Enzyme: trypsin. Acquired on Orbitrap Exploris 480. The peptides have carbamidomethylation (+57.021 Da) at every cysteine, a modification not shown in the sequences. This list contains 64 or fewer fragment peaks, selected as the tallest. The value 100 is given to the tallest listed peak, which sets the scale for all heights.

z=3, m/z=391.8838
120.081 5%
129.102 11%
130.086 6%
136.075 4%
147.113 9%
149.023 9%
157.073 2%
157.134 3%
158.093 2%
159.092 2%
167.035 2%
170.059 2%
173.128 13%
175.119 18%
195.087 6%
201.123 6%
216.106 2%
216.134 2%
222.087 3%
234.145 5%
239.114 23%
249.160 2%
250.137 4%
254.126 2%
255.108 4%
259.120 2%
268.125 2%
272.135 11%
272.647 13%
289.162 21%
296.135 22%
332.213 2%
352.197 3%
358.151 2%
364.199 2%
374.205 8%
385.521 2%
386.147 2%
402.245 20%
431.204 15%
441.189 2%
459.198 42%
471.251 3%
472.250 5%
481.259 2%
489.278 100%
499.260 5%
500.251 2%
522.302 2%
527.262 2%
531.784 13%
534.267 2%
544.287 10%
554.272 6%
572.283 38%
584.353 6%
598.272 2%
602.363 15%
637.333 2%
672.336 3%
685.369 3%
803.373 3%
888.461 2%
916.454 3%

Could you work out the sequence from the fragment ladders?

The uncharged mass of the precursor at m/z 391.8838 (3+) is 1172.630 Da.

y-ion ladder, read starting at the C-terminus, from H2O plus a proton (19.018):
y1 175.119: +156.101 = R
y2 289.162: +114.043 = N
y3 402.245: +113.083 = L/I
y4 489.278: +87.033 = S
y5 602.363: +113.085 = L/I
MH+ - last y ion: 571.27 = residues left unassigned

Take a proton (1.007) as the start and read the b series from the N-terminus:
b2 239.114: +238.107 = perhaps H + T (order unknown)
b3 296.135: +57.021 = G
b4 459.198: +163.063 = Y
b5 572.283: +113.085 = L/I
b6 685.369: +113.086 = L/I

So far the sequence reads (238.107 Da)GYLLSLNR, with masses in place of the unread parts. L = Leu or Ile.

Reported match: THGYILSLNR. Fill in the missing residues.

TH accounts for the 238.107 gap (calc. 238.107).
Whole peptide: calculated 1172.630 Da, measured 1172.630.

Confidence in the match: 0.99
Fragment ions: 136.08 Y immonium, 158.09 y1-NH3+, 173.13 internal LS-CO, 175.12 y1+, 195.09 internal HG, 201.12 internal LS, 239.11 b2+, 272.14 y2-NH3+, 289.16 y2+, 296.14 b3+, 358.15 internal HGY, 402.25 y3+, 431.20 a4+, 441.19 b4-H2O+, 459.20 b4+, 472.25 y4-NH3+, 489.28 y4+, 544.29 a5+, 554.27 b5-H2O+, 572.28 b5+, 584.35 y5-H2O+, 602.36 y5+, 685.37 b6+